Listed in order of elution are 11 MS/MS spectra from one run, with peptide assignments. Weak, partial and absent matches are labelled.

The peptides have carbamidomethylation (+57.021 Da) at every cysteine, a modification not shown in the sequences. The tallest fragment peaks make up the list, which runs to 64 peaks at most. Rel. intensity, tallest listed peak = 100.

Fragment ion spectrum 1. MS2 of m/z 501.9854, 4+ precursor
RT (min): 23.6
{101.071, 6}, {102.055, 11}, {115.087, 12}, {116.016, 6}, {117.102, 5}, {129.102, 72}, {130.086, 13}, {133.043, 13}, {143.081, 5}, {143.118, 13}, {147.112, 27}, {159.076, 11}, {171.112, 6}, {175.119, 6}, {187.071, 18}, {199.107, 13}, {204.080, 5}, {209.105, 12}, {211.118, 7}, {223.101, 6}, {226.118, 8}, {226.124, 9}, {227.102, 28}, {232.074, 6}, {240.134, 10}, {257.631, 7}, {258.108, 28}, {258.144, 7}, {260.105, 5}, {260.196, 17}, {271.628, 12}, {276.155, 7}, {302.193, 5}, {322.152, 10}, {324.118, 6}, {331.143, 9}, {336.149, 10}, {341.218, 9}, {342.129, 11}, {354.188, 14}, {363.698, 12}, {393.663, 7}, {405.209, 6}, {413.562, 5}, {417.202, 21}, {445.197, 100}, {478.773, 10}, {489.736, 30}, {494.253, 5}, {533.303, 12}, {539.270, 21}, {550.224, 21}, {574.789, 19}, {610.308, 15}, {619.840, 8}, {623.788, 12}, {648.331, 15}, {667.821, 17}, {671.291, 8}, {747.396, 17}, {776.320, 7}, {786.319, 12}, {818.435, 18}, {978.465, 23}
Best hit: ARGCPEDAAVCAVDKNGSK
Confidence: 0.99
Modifications: only the fixed ones; Elemental formula: C79H133N27O30S2; Species: Homo sapiens
Fragment matches:
y1+	147.11
y4+	405.21
y5+	533.30
y6+	648.33
y7+	747.40
y8+	818.44
y9+	978.47
y9++	489.74
y10++	539.27
y11++	574.79
y12++	610.31
y13++	667.82
b4+	445.20
b4++	223.10
b5++	271.63
b6+	671.29
b6++	336.15
b7+	786.32
b7++	393.66
y1-H2O+	129.10
y1-NH3+	130.09
b2-NH3+	211.12
a4+	417.20
internal-AA-CO	115.09
internal-AA	143.08
internal-AV-CO	143.12
internal-DA-CO	159.08
internal-AV	171.11
internal-DA	187.07
internal-PE-CO	199.11
internal-CA-CO	204.08
internal-PE	227.10
internal-CA	232.07
internal-DAA	258.11
internal-VC	260.11
internal-PED-H2O	324.12
internal-AVC	331.14
internal-PED	342.13
immonium E	102.06
immonium C(cam)	133.04

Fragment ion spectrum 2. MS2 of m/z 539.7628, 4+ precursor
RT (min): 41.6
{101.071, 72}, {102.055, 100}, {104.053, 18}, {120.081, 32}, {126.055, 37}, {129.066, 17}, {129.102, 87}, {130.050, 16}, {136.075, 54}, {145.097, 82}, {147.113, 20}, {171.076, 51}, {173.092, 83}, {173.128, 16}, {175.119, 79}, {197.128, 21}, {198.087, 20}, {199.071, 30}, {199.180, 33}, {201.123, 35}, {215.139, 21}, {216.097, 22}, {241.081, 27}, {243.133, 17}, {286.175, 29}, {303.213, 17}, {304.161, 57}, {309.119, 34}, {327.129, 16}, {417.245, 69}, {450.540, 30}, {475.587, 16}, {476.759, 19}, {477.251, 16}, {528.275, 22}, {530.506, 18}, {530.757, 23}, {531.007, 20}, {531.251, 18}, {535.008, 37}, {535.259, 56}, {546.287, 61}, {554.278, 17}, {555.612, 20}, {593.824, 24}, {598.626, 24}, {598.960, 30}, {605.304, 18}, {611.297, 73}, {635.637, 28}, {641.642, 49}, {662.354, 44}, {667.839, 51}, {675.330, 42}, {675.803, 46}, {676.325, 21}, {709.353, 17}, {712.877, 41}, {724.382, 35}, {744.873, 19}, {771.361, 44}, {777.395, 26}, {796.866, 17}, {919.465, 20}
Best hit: QSQEEETHRLEIEEIER as its M+1 isotope
Confidence: 0.90
Modifications: none; Elemental formula: C88H143N27O36; Species: Homo sapiens
Fragment matches:
y1+	175.12
y2+	304.16
y3+	417.25
y4+	546.29
y5+	675.33
y9++	593.82
y10++	662.35
y11++	712.88
y11+++	475.59
y12++	777.40
y16+++	676.33
b2+	216.10
y4-H2O+	528.28
b2-H2O+	198.09
b2-NH3+	199.07
b3-NH3+	327.13
b11-NH3++	675.80
b13-NH3++	796.87
a1+	101.07
precursor-H2O++++	535.01
precursor-NH3++++	535.26
immonium E	102.06

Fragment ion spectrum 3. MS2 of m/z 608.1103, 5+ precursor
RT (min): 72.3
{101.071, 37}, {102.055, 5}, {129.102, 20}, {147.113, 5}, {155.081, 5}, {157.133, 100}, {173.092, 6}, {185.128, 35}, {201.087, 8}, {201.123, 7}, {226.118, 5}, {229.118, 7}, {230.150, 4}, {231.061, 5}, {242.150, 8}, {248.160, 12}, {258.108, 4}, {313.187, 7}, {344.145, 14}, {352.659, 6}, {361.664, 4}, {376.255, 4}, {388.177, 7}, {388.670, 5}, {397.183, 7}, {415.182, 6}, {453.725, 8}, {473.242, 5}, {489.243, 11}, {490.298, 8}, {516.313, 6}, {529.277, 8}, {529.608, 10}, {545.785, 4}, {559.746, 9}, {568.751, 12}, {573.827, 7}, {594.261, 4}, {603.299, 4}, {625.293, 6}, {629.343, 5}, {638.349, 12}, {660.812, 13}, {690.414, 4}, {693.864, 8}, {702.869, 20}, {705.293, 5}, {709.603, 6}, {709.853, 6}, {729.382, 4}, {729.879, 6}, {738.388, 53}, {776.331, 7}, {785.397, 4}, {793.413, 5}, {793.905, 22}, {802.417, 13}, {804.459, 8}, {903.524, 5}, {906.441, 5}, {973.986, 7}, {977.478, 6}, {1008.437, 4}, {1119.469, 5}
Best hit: ALQEAHQQALDDLQAEEDKVNSLNKTK
Confidence: 0.99
Modifications: none; Elemental formula: C127H210N38O48; Species: Homo sapiens
Fragment matches:
y1+	147.11
y2+	248.16
y3+	376.26
y4+	490.30
y6+	690.41
y7+	804.46
y8+	903.52
y9++	516.31
y10++	573.83
y11++	638.35
y12++	702.87
y13++	738.39
y14++	802.42
y17++	973.99
b2+	185.13
b3+	313.19
b8+	906.44
b8++	453.73
b9+	977.48
b9++	489.24
b10++	545.79
b11++	603.30
b12++	660.81
y1-H2O+	129.10
y2-H2O+	230.15
y11-H2O++	629.34
y12-H2O++	693.86
y13-H2O++	729.38
y13-NH3++	729.88
y14-H2O++	793.41
y14-NH3++	793.91
a2+	157.13
internal-EA-CO	173.09
internal-EA	201.09
internal-SL	201.12
internal-LD	229.12
internal-DD	231.06
internal-LQ	242.15
internal-QE	258.11
internal-LDD	344.15
internal-ALDD	415.18
immonium Q	101.07
immonium E	102.06

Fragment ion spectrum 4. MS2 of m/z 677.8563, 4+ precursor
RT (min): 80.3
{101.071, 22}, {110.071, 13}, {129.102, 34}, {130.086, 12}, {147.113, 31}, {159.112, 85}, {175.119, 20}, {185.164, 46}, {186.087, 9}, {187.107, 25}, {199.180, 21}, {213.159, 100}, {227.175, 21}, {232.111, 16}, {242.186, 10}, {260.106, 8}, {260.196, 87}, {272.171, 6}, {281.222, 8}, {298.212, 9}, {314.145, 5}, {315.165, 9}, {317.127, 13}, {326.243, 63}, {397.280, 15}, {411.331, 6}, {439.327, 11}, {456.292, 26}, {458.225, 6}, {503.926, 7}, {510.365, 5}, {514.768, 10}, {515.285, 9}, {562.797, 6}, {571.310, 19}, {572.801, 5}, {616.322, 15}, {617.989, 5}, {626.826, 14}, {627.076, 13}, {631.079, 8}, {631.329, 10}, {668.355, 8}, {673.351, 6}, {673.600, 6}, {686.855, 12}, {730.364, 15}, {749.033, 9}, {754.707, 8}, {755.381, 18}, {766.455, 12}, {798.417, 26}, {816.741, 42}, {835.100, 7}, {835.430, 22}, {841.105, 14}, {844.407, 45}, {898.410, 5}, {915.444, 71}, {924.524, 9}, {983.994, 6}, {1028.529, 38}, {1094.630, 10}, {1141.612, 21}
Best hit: SVQGQLKDTQLHLDDALRGQEDLK as its M+1 isotope
Confidence: 0.90
Modifications: none; Elemental formula: C114H191N35O41; Species: Homo sapiens
Fragment matches:
y1+	147.11
y2+	260.20
y9++	515.29
y10++	572.80
y12++	686.86
y13++	755.38
y13+++	503.93
y16+++	617.99
y17++	983.99
y21+++	798.42
y22+++	841.11
y22++++	631.08
b2+	187.11
b3+	315.17
b12++	668.36
b22+++	816.74
y1-H2O+	129.10
y1-NH3+	130.09
y2-H2O+	242.19
a2+	159.11
precursor-NH3++++	673.35
internal-QGQ	314.15
internal-DTQL	458.23
immonium Q	101.07
immonium H	110.07
y22++++ iso1	631.33
precursor-NH3++++ iso1	673.60

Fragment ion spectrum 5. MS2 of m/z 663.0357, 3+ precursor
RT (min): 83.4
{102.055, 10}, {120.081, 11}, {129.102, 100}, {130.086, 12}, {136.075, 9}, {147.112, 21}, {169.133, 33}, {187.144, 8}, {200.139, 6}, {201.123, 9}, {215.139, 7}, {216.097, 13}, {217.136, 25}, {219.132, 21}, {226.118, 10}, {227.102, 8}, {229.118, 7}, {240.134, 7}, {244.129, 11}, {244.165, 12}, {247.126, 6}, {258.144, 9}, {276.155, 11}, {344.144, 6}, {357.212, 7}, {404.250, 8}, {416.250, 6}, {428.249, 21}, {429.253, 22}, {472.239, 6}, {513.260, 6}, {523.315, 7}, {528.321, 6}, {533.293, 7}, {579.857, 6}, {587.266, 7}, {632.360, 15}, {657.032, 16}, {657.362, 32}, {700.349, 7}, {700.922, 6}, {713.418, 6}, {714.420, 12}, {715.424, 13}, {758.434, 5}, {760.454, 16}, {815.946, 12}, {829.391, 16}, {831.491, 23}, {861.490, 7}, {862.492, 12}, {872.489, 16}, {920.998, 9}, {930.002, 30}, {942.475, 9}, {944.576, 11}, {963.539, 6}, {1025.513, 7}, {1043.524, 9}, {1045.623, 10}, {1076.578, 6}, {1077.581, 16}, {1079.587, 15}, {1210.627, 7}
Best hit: KDIDDLELTLAKVEKEK
Confidence: 0.99
Modifications: none; Elemental formula: C87H151N21O31
Fragment matches:
y1+	147.11
y2+	276.16
y3+	404.25
y4+	533.29
y5+	632.36
y6+	760.45
y7+	831.49
y7++	416.25
y8+	944.58
y9+	1045.62
y9++	523.32
y10++	579.86
y12++	700.92
y13++	758.43
y14++	815.95
y15++	872.49
y16++	930.00
b2+	244.13
b3+	357.21
b4+	472.24
b5+	587.27
b6+	700.35
b7+	829.39
b8+	942.48
b9+	1043.52
b16++	921.00
y1-H2O+	129.10
y1-NH3+	130.09
y2-H2O+	258.14
b2-H2O+	226.12
b2-NH3+	227.10
b9-H2O+	1025.51
b9-H2O++	513.26
b11-NH3+	1210.63
precursor-H2O+++	657.03
precursor-NH3+++	657.36
internal-LT-CO	187.14
internal-AK	200.14
internal-DI-CO	201.12
internal-LT	215.14
internal-DI	229.12
internal-DID	344.14
internal-AKVE	428.25
immonium E	102.06

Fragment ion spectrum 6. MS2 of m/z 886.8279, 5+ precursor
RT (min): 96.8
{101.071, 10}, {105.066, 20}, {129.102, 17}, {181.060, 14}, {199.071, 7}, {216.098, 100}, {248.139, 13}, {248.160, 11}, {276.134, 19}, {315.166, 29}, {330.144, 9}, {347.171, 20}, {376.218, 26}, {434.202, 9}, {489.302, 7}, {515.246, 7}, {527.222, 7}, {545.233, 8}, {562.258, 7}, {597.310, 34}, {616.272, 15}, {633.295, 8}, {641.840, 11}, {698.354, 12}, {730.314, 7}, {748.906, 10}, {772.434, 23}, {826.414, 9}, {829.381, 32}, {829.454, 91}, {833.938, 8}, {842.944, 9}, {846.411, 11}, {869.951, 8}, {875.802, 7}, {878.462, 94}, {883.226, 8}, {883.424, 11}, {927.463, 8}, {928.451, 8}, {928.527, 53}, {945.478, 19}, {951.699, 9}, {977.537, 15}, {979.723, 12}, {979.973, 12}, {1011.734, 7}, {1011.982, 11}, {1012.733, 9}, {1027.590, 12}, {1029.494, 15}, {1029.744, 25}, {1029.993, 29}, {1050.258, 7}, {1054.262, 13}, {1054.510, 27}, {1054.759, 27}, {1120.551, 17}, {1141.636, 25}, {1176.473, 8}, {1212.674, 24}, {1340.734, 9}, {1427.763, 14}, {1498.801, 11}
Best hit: SQVAELNDDDKDDEIVFKQPISCVKEEIQETQTPTHSR as its M+1 isotope
Confidence: 0.55
Fragment matches:
y5+	597.31
y6+	698.35
y7+	826.41
y8+	927.46
y19++	1120.55
b2+	216.10
b3+	315.17
b5+	515.25
b2-NH3+	199.07
precursor-NH3^5	883.23
immonium Q	101.07
precursor-NH3^5 iso1	883.42

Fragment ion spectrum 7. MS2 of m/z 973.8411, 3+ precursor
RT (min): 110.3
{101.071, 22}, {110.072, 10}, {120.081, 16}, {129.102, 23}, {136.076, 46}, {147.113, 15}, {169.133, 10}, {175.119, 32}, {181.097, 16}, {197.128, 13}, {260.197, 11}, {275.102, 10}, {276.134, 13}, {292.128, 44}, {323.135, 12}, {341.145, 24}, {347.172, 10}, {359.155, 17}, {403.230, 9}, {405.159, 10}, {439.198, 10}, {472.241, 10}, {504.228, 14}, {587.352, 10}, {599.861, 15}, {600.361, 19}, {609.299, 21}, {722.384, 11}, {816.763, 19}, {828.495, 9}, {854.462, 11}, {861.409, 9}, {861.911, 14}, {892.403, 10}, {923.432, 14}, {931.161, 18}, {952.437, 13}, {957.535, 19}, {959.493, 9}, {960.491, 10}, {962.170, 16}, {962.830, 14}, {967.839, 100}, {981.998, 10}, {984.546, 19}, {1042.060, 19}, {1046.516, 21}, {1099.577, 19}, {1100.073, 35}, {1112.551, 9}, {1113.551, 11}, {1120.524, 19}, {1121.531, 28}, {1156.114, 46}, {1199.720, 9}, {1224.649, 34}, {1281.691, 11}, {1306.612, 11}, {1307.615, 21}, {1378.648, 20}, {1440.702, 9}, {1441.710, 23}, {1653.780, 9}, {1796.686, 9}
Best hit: ETQLHLDDALRGQEDLKEQLAIVER
Confidence: 0.99
Modifications: none; Elemental formula: C124H207N37O44; Species: Homo sapiens
Fragment matches:
y1+	175.12
y3+	403.23
y5+	587.35
y7+	828.50
y8+	957.54
y10++	599.86
y17++	984.55
y18++	1042.06
y19++	1099.58
y20++	1156.11
y21++	1224.65
y22+++	854.46
b3+	359.16
b4+	472.24
b5+	609.30
b6+	722.38
b8+	952.44
b15++	861.41
b17++	982.00
b18++	1046.52
b3-H2O+	341.15
precursor-H2O+++	967.84
immonium Q	101.07
immonium H	110.07
y10++ iso1	600.36
b15++ iso1	861.91
y19++ iso1	1100.07

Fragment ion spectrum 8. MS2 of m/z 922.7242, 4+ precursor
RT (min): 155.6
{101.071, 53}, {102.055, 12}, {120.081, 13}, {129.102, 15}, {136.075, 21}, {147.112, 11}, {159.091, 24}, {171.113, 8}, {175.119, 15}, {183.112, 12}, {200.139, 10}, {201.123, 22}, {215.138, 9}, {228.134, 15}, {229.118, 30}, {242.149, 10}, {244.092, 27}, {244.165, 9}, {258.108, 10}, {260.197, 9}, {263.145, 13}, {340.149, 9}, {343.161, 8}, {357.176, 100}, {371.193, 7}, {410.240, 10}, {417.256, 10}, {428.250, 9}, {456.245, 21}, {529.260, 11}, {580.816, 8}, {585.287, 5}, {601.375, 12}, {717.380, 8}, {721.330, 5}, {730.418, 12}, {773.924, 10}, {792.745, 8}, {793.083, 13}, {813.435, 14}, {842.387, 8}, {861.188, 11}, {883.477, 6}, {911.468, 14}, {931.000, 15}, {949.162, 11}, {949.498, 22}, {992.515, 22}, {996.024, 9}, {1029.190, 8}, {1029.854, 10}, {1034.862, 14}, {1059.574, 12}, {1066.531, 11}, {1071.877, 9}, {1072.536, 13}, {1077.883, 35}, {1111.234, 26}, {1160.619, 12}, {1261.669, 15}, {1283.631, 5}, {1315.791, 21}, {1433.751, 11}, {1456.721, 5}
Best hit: LDQVEQELNELRETEGGTVLTATTSELEAINKR as its M+1 isotope
Confidence: 0.90
Modifications: none; Elemental formula: C154H260N44O60; Species: Homo sapiens
Fragment matches:
y1+	175.12
y3+	417.26
y5+	601.38
y6+	730.42
y9+	1059.57
y10+	1160.62
y10++	580.82
y11+	1261.67
y13+	1433.75
y13++	717.38
y14++	773.92
y18++	931.00
y22+++	792.75
y25+++	911.47
y26+++	949.16
y28+++	1034.86
y29+++	1077.88
b2+	229.12
b3+	357.18
b4+	456.25
b5+	585.29
b7+	842.39
b3-NH3+	340.15
a2+	201.12
a4+	428.25
internal-QV-CO	200.14
internal-LT	215.14
internal-QV	228.13
internal-DQ	244.09
internal-EQ	258.11
internal-DQV	343.16
internal-QEL	371.19
immonium Q	101.07
immonium E	102.06
y22+++ iso1	793.08
y26+++ iso1	949.50

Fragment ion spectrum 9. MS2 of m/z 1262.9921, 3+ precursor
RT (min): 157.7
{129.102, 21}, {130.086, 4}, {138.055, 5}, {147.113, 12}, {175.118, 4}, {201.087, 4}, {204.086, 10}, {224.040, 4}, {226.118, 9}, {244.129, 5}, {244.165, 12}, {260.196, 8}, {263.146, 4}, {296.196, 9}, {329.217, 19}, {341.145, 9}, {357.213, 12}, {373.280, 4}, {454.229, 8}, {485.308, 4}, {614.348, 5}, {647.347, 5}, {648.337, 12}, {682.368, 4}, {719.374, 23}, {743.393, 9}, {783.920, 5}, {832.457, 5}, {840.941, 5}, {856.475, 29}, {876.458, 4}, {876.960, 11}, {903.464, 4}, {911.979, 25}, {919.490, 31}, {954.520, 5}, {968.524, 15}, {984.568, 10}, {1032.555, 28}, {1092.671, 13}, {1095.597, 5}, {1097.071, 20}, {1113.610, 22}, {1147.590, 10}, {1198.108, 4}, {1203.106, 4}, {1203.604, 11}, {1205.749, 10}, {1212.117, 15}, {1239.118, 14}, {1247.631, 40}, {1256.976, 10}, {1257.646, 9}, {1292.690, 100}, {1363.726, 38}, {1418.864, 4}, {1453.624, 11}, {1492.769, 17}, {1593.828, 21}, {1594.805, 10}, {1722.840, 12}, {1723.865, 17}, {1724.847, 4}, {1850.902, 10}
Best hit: VSGIKEEIKEPENINAALQETEAPYISIACDLIK as its M+1 isotope
Confidence: 0.90
Modifications: only the fixed ones; Elemental formula: C166H273N41O57S; Species: Homo sapiens
Fragment matches:
y1+	147.11
y2+	260.20
y3+	373.28
y5+	648.34
y6+	719.37
y7+	832.46
y8+	919.49
y11+	1292.69
y12+	1363.73
y12++	682.37
y13+	1492.77
y14+	1593.83
y16+	1850.90
b3+	244.13
b4+	357.21
b5+	485.31
b6+	614.35
b7+	743.39
b8+	856.48
b9+	984.57
b10+	1113.61
b14++	783.92
b15++	840.94
b16++	876.46
b17++	911.98
b18++	968.52
b20++	1097.07
b21++	1147.59
b22++	1212.12
b23++	1247.63
y1-H2O+	129.10
y1-NH3+	130.09
b3-H2O+	226.12
b10-H2O+	1095.60
b17-NH3++	903.46
b22-H2O++	1203.11
b22-NH3++	1203.60
b23-NH3++	1239.12
a4+	329.22
precursor-NH3+++	1256.98
internal-EA	201.09
internal-PEN	341.15
internal-PENI	454.23
b16++ iso1	876.96

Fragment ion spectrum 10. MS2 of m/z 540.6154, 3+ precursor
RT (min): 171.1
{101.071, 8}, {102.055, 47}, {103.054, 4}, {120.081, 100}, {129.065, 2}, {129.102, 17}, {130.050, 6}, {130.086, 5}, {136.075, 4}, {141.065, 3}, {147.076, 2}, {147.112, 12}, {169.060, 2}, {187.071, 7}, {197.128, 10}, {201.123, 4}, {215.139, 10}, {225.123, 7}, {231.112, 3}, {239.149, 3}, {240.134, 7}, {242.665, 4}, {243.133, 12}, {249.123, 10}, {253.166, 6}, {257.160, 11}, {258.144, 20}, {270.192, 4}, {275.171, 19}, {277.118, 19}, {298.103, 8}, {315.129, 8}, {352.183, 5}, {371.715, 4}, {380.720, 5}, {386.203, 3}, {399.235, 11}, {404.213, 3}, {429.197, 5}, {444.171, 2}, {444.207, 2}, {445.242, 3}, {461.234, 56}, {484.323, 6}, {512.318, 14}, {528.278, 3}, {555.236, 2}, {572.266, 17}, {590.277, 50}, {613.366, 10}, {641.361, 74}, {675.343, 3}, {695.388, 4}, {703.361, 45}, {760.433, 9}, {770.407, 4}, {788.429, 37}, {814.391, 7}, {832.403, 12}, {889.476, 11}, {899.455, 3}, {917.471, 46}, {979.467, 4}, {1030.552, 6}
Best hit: IRELEFELEGEQK
Confidence: 0.99
Modifications: none; Elemental formula: C71H114N18O25; Species: Homo sapiens
Fragment matches:
y1+	147.11
y2+	275.17
y3+	404.21
y4+	461.23
y5+	590.28
y6+	703.36
y6++	352.18
y7+	832.40
y8+	979.47
b2+	270.19
b3+	399.24
b4+	512.32
b5+	641.36
b6+	788.43
b7+	917.47
b8+	1030.55
y1-H2O+	129.10
y1-NH3+	130.09
y2-H2O+	257.16
y2-NH3+	258.14
y3-H2O+	386.20
y4-NH3+	444.21
y5-H2O+	572.27
y7-H2O+	814.39
b2-NH3+	253.17
b7-H2O+	899.46
a4+	484.32
a5+	613.37
a6+	760.43
a7+	889.48
internal-EG-H2O	169.06
internal-EG	187.07
internal-EL-CO	215.14
internal-EL-H2O	225.12
internal-EL	243.13
internal-EF-CO	249.12
internal-EF	277.12
internal-GEQ	315.13
internal-ELEG	429.20
internal-EGEQ	444.17
internal-RELE	528.28
immonium Q	101.07
immonium E	102.06
immonium F	120.08

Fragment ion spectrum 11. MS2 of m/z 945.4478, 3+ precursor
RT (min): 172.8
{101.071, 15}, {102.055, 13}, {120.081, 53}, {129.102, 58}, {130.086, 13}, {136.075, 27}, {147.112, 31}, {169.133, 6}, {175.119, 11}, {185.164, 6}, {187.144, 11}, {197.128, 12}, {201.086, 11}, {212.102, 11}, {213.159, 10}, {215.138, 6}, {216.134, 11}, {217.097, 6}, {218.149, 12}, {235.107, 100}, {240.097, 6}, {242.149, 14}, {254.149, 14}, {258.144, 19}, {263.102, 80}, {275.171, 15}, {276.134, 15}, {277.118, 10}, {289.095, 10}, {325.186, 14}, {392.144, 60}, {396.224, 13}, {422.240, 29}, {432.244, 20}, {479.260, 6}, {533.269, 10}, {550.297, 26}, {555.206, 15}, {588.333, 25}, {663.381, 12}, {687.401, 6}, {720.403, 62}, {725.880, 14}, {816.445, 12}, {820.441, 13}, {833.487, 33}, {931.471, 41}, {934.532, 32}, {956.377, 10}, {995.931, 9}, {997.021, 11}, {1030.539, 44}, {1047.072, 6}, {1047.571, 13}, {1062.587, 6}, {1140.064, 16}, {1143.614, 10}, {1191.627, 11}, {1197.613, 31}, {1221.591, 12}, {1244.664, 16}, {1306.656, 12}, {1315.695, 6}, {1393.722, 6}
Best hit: DFEYCQLQSKVEDEQTLGLQFQK as its M+1 isotope
Confidence: 0.90
Modifications: only the fixed ones; Elemental formula: C124H189N31O43S; Species: Homo sapiens
Fragment matches:
y1+	147.11
y2+	275.17
y3+	422.24
y4+	550.30
y5+	663.38
y6+	720.40
y7+	833.49
y8+	934.53
y9+	1062.59
y10+	1191.63
y11+	1306.66
y19++	1140.06
y20++	1221.59
b2+	263.10
b3+	392.14
b4+	555.21
b7+	956.38
y1-H2O+	129.10
y1-NH3+	130.09
y2-NH3+	258.14
y4-NH3+	533.27
a2+	235.11
internal-TL-CO	187.14
internal-TL-H2O	197.13
internal-TL	215.14
internal-SK	216.13
internal-QL	242.15
internal-QF	276.13
internal-FE	277.12
internal-CQ	289.10
immonium Q	101.07
immonium E	102.06
immonium F	120.08
immonium Y	136.08

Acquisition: The sample under study is from Homo sapiens. Proteolytic enzyme: trypsin. Fragment ions were generated by HCD.